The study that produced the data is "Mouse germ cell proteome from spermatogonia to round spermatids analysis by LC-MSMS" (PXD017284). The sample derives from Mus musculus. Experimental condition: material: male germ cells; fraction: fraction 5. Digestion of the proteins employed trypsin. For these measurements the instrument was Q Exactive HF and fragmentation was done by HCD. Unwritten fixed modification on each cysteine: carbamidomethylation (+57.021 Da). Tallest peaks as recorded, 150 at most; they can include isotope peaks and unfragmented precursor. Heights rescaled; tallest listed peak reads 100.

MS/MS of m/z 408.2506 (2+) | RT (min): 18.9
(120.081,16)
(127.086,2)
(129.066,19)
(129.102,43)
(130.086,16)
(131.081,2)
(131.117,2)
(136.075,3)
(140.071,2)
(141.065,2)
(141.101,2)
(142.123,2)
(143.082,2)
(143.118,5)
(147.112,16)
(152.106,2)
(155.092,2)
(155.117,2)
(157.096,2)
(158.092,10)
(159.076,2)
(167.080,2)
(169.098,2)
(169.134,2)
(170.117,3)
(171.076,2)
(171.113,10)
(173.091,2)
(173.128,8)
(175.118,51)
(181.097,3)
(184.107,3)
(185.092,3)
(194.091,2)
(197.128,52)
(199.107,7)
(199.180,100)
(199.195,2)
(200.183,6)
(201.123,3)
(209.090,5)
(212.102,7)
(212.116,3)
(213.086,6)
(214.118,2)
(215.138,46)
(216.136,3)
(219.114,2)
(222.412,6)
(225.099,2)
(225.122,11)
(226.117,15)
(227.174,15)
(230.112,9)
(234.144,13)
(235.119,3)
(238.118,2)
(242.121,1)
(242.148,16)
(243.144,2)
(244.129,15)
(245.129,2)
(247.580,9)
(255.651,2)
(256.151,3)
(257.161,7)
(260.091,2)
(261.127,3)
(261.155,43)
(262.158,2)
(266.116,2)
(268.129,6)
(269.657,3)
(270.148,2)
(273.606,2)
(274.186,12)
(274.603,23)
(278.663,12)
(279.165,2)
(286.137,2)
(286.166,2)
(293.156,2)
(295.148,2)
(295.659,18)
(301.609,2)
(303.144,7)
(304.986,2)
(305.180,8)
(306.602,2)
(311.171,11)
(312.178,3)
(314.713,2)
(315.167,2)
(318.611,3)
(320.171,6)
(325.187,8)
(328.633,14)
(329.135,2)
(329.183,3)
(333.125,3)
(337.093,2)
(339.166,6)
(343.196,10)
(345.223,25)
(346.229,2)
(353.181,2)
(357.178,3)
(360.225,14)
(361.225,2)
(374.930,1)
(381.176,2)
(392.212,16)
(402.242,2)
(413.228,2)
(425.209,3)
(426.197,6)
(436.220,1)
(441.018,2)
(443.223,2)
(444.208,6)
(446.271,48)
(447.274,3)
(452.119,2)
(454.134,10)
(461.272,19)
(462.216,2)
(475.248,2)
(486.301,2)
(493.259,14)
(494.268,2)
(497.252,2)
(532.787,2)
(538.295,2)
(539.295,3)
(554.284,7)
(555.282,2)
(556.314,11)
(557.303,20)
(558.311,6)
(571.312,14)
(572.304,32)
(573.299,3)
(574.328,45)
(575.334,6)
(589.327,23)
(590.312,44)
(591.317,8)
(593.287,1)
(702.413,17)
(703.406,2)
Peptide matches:
* ILQTVNK (0.99)
Elemental formula: C36H66N10O11 | Bond coverage: 6 of 6 | Neutral mass: 814.487 Da
Peaks accounted for:
147.112,y1
261.155,y2
360.225,y3
461.272,y4
589.327,y5
702.413,y6
227.174,b2
129.102,y1-H2O
130.086,y1-NH3
243.144,y2-H2O
244.129,y2-NH3
343.196,y3-NH3
571.312,y5-H2O
572.304,y5-NH3
286.166,y5-H2O(2+)
199.180,a2
311.171,int(QTV-H2O)
315.167,int(TVN)
329.183,int(QTV)
443.223,int(QTVN)
200.183,a2 13C
245.129,y2-NH3 13C
262.158,y2 13C
361.225,y3 13C
Probably co-isolated: IIPTSASK (2+), giving y2 234.144, y3 305.180, y4 392.212, y5 493.259, y6 590.312